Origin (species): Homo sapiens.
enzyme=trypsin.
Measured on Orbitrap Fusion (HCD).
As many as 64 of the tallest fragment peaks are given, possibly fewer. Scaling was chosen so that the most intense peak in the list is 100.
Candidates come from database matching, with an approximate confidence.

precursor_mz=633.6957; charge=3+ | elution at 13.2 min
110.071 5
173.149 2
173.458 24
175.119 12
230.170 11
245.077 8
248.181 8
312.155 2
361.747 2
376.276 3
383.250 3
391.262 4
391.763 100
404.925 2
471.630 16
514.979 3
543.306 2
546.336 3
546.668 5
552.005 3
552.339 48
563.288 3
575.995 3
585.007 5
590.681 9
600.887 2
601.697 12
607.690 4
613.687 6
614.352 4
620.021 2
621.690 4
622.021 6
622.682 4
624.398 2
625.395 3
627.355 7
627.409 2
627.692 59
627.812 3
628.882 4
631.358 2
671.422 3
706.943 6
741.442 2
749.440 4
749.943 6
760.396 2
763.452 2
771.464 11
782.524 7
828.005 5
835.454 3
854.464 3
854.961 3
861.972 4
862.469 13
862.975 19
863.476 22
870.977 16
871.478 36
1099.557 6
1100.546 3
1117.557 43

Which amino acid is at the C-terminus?
R = arginine.

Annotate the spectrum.
y_1 175.119 | y_4 782.524 | y_4^2+ 391.763 | y_7^2+ 671.422 | y_8^2+ 706.943 | y_9^2+ 771.464 | y_10^2+ 828.005 | y_10^3+ 552.339 | y_11^3+ 590.681 | b_2 245.077 | b_8 1117.557 | b_9^2+ 627.812 | b_11^2+ 862.975 | y_4-17^2+ 383.250 | b_11-17^2+ 854.464 | p-18^3+ 627.692 | int. ASK(+229.16)D 631.358 | imm H 110.071 | intact tag 230.170 | b_11-17^2+ isotope 854.961 | b_11^2+ isotope 863.476

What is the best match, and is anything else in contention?
EDIEASK(+229.16)DHLK(+229.16)R, probability 0.99